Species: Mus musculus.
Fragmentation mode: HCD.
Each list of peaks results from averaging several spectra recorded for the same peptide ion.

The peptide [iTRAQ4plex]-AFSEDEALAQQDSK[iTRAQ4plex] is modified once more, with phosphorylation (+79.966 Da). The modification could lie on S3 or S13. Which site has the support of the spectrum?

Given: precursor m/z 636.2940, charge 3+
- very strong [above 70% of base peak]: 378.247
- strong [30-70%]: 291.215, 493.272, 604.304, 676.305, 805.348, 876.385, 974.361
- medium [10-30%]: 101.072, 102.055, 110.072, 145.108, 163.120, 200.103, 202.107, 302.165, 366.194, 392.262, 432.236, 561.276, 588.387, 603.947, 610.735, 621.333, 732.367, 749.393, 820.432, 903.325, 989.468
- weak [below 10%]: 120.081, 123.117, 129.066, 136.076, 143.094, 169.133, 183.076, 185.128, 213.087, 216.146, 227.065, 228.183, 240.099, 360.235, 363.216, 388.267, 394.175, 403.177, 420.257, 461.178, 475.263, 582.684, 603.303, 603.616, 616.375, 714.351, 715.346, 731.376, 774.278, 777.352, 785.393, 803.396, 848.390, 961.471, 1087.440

Evidence: y2 at 378.247, y3 at 493.272 and b7 at 974.361. Fits S3. Does not fit S13. The modification sits at S3, so the peptide is [iTRAQ4plex]-AFS[Phospho]EDEALAQQDSK[iTRAQ4plex].

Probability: 0.99
Fragment matches: 378.25 y2, 876.39 b7-H3PO4, 291.22 y1, 493.27 y3, 974.36 b7, 805.35 b6-H3PO4, 676.31 b5-H3PO4, 604.30 y4-NH3, 903.33 b6, 145.11 cleaved tag, 621.33 y4, 732.37 y5-NH3, 820.43 y6, 366.19 y5-H2O++, 102.06 imm E, 200.10 internal AQ, 432.24 b3-H3PO4, 101.07 imm Q, 302.17 y4-H2O++, 989.47 b8-H3PO4, 561.28 b4-H3PO4, 749.39 y5, 363.22 b2, 774.28 b5, 185.13 internal AL, 731.38 y5-H2O, 216.15 b1, 475.26 y3-H2O, 120.08 imm F, 803.40 y6-NH3, 360.24 y2-H2O, 1087.44 b8